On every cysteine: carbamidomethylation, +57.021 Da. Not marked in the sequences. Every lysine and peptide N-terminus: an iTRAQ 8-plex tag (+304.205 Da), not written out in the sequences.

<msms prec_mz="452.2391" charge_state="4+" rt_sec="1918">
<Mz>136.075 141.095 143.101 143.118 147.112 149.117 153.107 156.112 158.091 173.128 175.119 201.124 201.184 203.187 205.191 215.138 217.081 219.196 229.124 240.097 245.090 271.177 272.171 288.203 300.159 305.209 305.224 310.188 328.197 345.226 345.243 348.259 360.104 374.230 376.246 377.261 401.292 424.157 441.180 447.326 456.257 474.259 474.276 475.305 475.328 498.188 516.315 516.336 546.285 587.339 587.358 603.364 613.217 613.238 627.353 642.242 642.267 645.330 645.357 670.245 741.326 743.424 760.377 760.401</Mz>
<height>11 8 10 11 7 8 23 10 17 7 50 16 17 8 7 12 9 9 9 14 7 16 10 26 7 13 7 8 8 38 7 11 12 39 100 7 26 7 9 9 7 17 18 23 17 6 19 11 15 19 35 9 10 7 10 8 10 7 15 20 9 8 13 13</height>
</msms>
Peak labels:
m/z 158.091: y1-NH3
m/z 175.119: y1
m/z 271.177: y2-NH3
m/z 288.203: y2
m/z 348.259: a1
m/z 360.104: int. DED
m/z 376.246: b1
m/z 401.292: y3
m/z 447.326: a2
m/z 475.328: b2
m/z 516.315: y4
m/z 627.353: y5-H2O
m/z 645.357: y5
m/z 760.377: y6
Rank 1: AVQQDSLDEDLIR
Confidence: 99%
Modifications: only the fixed ones | Monoisotopic mass: 1804.9474 Da | Intensity explained: 36% | Bonds covered: 8 of 12 | Protein match: Ubiquitin-like modifier-activating enzyme 1 (UBA1, A0ABI7WAR7) | Precursor neutral mass: 1804.927 Da | Residues the ladder does not order: Q3-L7

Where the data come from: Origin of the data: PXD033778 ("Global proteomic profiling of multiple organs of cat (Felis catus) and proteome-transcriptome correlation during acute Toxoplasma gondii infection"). The origin of the sample is Felis catus. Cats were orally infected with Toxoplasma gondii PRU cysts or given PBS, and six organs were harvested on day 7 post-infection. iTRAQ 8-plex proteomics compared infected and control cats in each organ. Sample details: time: 7 days post-infection. Proteolytic enzyme: trypsin. Data were collected on TripleTOF 5600.